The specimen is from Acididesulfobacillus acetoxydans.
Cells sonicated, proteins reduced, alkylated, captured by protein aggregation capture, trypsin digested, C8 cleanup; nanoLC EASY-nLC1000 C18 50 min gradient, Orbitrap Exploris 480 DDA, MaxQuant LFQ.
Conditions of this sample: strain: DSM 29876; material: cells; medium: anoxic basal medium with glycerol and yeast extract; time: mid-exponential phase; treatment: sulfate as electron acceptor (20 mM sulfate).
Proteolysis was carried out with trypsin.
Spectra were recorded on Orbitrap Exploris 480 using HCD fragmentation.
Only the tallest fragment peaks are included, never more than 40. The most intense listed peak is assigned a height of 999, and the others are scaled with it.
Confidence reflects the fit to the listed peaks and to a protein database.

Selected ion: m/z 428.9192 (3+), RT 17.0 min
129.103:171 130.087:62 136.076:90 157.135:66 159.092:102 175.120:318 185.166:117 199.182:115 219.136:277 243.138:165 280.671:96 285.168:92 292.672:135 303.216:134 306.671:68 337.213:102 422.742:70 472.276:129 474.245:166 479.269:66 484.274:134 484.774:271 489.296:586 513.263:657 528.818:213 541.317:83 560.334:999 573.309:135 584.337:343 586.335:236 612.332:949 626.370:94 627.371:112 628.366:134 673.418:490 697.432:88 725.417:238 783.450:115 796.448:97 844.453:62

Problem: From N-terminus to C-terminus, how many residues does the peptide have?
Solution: 11 residues long.

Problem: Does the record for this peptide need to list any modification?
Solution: No reportable modification.

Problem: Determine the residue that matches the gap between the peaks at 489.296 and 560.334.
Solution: The gap equals 71.038 and corresponds to alanine (A), which has a residue mass of 71.037.

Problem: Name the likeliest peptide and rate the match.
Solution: GARPMVLAWKR
Certainty: 99%

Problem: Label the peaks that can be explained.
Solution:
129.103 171 none
130.087 62 none
136.076 90 none
157.135 66 none
159.092 102 imm W
175.120 318 y1
185.166 117 none
199.182 115 none
219.136 277 none
243.138 165 none
280.671 96 y4++
285.168 92 b3
292.672 135 none
303.216 134 y2
306.671 68 b6++
337.213 102 y5++
422.742 70 none
472.276 129 none
474.245 166 none
479.269 66 none
484.274 134 internal-RPMV
484.774 271 none
489.296 586 y3
513.263 657 b5
528.818 213 none
541.317 83 none
560.334 999 y4
573.309 135 none
584.337 343 a6
586.335 236 none
612.332 949 b6
626.370 94 none
627.371 112 none
628.366 134 none
673.418 490 y5
697.432 88 none
725.417 238 b7
783.450 115 none
796.448 97 b8
844.453 62 none

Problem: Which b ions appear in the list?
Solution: b3, b5, b6, b7 and b8.

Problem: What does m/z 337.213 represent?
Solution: The m/z 337.213 peak is y5++, meaning the last 5 residues (LAWKR), charge 2+.

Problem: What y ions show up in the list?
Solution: y1, y2, y3, y4 and y5.

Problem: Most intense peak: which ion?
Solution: Identity of m/z 560.334: y4 - the last 4 residues (AWKR), charge 1+.